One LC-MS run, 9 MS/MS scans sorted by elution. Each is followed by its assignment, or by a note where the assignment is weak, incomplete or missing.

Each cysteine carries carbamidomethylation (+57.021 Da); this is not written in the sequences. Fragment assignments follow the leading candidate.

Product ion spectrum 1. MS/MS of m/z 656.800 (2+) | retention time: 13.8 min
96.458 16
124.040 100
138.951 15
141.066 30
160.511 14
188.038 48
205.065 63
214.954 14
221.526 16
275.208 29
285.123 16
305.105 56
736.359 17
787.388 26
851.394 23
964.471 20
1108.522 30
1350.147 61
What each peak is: 275.208 y2 +KK | 736.359 y6 | 851.394 y7 +D | 964.471 y8 +I | 1108.522 y10 +GS | 205.065 b2 +GM[Oxidation] | 787.388 y7-CH4SO | 141.066 b2-CH4SO
Best candidate: GM[Oxidation]GSIDAM[Oxidation]QDKK
Confidence: 90%
PTMs: oxidation on M2 and oxidation on M8

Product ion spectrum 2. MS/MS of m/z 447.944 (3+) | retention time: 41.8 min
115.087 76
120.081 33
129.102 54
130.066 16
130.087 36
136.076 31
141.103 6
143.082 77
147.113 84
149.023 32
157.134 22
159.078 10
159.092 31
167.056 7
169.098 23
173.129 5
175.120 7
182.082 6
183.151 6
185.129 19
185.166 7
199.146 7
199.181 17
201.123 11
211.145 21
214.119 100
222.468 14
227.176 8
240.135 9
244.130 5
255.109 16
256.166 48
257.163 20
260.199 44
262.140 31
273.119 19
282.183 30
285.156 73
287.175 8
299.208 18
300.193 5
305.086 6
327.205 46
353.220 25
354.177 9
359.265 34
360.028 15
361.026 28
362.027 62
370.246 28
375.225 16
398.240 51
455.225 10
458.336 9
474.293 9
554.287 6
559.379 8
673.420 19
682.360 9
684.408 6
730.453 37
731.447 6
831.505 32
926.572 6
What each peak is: 147.113 y1 +K | 260.199 y2 +L | 359.265 y3 +V | 458.336 y4 +V | 559.379 y5 +T | 673.420 y6 +N | 730.453 y7 +G | 831.505 y8 +T | 143.082 b2 +AA | 214.119 b3 +A | 285.156 b4 +A | 398.240 b5 +L | 129.102 y1-H2O | 130.087 y1-NH3 | 926.572 y9-H2O | 115.087 a2 | 257.163 a4 | 370.246 a5 | 157.134 AL-CO internal | 159.078 TG internal | 173.129 TV-CO internal | 185.129 AL internal | 199.146 VV internal | 199.181 LI-CO internal | 201.123 TV internal | 227.176 LI internal | 255.109 TGN-H2O internal | 256.166 AAL internal | 273.119 TGN internal | 282.183 TVV-H2O internal | 300.193 TVV internal | 327.205 AAAL internal
Best candidate: AAAALITGNTVVLK
Confidence: 99%
PTMs: none

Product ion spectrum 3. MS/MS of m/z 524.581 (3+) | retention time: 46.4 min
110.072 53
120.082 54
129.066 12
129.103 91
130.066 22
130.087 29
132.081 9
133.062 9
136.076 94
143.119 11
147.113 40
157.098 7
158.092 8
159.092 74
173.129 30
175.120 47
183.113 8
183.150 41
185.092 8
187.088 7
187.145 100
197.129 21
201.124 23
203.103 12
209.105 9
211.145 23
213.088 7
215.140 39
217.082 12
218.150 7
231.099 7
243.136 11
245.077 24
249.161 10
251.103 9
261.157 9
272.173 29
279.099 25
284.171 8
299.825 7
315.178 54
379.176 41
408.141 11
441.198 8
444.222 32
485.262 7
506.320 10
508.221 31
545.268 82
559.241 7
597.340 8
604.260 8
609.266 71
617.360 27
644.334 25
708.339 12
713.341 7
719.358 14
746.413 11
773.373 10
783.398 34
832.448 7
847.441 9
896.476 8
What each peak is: 175.120 y1 +R | 379.176 y3 +GM[Oxidation] | 508.221 y4 +E | 609.266 y5 +T | 708.339 y6 +V | 215.140 b2 +TL | 158.092 y1-NH3 | 315.178 y3-CH4SO | 444.222 y4-CH4SO | 545.268 y5-CH4SO | 197.129 b2-H2O | 604.260 b5-H2O | 187.145 a2 | 408.141 YDE internal | 136.076 immonium Y
Best candidate: TLYDELEVTEGM[Oxidation]R
Confidence: 99%
PTMs: oxidation on M12

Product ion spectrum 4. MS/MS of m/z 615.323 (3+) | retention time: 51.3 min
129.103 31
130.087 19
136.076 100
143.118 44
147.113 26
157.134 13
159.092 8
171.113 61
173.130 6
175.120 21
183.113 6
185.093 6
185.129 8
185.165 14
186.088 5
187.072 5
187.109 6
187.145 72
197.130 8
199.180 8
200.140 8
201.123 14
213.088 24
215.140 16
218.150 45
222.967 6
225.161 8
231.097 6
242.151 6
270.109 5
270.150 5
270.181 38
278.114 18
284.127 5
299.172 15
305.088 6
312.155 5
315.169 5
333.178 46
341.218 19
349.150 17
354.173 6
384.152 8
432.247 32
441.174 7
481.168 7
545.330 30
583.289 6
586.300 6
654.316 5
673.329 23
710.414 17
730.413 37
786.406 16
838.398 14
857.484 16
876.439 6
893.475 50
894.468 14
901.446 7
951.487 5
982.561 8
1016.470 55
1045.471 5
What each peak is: 147.113 y1 +K | 218.150 y2 +A | 333.178 y3 +D | 432.247 y4 +V | 545.330 y5 +L | 730.413 y7 +NA | 893.475 y8 +Y | 171.113 b2 +VA | 270.181 b3 +V | 341.218 b4 +A | 838.398 b10 | 951.487 b11 +I | 129.103 y1-H2O | 130.087 y1-NH3 | 200.140 y2-H2O | 201.123 y2-NH3 | 315.169 y3-H2O | 876.439 y8-NH3 | 143.118 a2 | 157.134 AL-CO internal | 185.093 PD-CO internal | 185.129 AL internal | 186.088 NA internal | 187.072 DA internal | 213.088 PD internal | 242.151 AVA internal | 270.109 PDG internal | 278.114 YN internal | 284.127 APD internal | 299.172 NAL internal | 349.150 YNA internal | 384.152 PDGN internal | 441.174 PDGNG internal | 136.076 immonium Y
Best candidate: VAVAPDGNGGIYNALVDAK
Confidence: 99%
PTMs: none
Another precursor seems to contribute: TLDDLSYFTR/2 at m/z 615.80, with 175.120 y1 | 215.140 b2 | 586.300 y4 | 673.329 y5 | 901.446 y7 | 1016.470 y8

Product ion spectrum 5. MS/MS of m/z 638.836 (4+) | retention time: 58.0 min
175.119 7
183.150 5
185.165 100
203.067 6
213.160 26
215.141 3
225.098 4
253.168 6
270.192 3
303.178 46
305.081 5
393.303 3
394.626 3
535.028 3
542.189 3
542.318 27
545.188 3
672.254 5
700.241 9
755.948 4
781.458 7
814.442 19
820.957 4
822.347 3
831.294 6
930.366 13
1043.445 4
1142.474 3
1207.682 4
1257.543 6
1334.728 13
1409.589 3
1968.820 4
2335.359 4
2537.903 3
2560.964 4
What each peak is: 175.119 y1 +R | 303.178 y3 +GA | 814.442 y8 | 542.318 y10++ +LR | 820.957 y15++ | 213.160 b2 +LV | 1043.445 b10 | 185.165 a2 | 203.067 SD internal | 225.098 SH internal | 270.192 LR internal
Best candidate: LVSDGTDSHMVLVDLRPLSVDGAR
Confidence: 90%
PTMs: none

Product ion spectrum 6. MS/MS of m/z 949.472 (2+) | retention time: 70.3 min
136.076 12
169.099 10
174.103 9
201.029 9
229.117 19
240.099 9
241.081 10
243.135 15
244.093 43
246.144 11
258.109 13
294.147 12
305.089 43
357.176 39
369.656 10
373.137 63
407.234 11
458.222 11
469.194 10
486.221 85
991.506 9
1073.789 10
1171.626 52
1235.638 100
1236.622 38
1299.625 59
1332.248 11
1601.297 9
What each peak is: 294.147 y2 +M[Oxidation]K | 407.234 y3 +L | 1299.625 y11 | 229.117 b2 +ID | 357.176 b3 +Q | 486.221 b4 +E | 991.506 y9-CH4SO | 1235.638 y11-CH4SO | 469.194 b4-NH3 | 458.222 a4 | 373.137 DQE internal
Best candidate: IDQELPFM[Oxidation]ATESILM[Oxidation]K
Confidence: 90%
PTMs: oxidation on M8 and oxidation on M15

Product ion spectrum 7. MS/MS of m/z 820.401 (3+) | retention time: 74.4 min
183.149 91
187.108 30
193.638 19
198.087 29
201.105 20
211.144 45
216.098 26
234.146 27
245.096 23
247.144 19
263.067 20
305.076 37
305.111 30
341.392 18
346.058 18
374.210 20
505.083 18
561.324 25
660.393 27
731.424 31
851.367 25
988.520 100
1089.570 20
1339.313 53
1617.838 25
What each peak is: 561.324 y5 | 660.393 y6 +V | 731.424 y7 +A | 988.520 y10 +GAE | 1089.570 y11 +T | 187.108 b2 +SV
Best candidate: SVFGYDM[Oxidation]VLPMNTGAEAVETAIK
Confidence: 50%
Close rivals: SVFGYDMVLPM[Oxidation]NTGAEAVETAIK - 40%
The site of the modification is ambiguous.

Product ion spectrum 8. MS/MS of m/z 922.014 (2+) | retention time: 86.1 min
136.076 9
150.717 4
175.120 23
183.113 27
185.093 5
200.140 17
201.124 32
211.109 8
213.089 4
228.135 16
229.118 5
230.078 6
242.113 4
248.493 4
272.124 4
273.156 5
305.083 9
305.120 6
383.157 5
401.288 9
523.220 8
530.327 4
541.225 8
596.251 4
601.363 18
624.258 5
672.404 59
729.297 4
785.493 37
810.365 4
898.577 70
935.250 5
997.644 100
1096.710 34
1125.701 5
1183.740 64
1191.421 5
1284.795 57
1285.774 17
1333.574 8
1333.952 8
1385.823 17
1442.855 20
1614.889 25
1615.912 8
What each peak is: 175.120 y1 +R | 401.288 y3 +LL | 530.327 y4 +E | 601.363 y5 +A | 672.404 y6 +A | 785.493 y7 +I | 898.577 y8 +L | 997.644 y9 +V | 1096.710 y10 +V | 1183.740 y11 +S | 1284.795 y12 +T | 1385.823 y13 +T | 1442.855 y14 +G | 1614.889 y16 +GD | 229.118 b2 +EV | 211.109 b2-H2O | 383.157 b4-H2O | 541.225 b6-H2O | 729.297 b8-H2O | 201.124 a2 | 230.078 GDG internal | 272.124 VGD internal
Best candidate: EVGDGTTSVVLIAAELLR
Confidence: 99%
PTMs: none

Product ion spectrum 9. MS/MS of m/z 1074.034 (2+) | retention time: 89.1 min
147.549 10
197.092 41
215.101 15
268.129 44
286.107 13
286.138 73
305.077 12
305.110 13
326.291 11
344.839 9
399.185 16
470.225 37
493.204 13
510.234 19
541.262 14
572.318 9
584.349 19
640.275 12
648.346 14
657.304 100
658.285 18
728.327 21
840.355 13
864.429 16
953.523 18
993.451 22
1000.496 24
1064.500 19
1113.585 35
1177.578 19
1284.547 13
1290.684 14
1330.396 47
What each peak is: 648.346 y6 | 864.429 y8 +TD | 993.451 y9 +E | 1064.500 y10 +A | 1177.578 y11 +L | 1290.684 y12 +I | 510.234 b5 | 657.304 b6 +F | 728.327 b7 +A | 584.349 y6-CH4SO | 1000.496 y10-CH4SO | 1113.585 y11-CH4SO | 493.204 b5-NH3 | 640.275 b6-NH3 | 840.355 b8-NH3
Best candidate: [Gln->pyro-Glu]-QGLNNFAEILAETDGVM[Oxidation]VAR
Confidence: 90%
PTMs: cyclisation to pyroglutamate on the N-terminus and oxidation on M17

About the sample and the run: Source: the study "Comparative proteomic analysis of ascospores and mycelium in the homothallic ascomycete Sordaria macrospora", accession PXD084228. Species sampled: Sordaria macrospora. Mycelium (liquid SWG, 4 days) or ascospores (solid SWG, 9-12 days) ground in liquid nitrogen, lysed; 12% SDS-PAGE lanes cut into 6 slices, in-gel digestion, C18 STAGE tips; nanoLC C18 on Q Exactive HF, data-dependent top-10 HCD. Sample conditions: genotype: wild type; medium: SWG medium. Digest: trypsin. Setup: Q Exactive HF, HCD.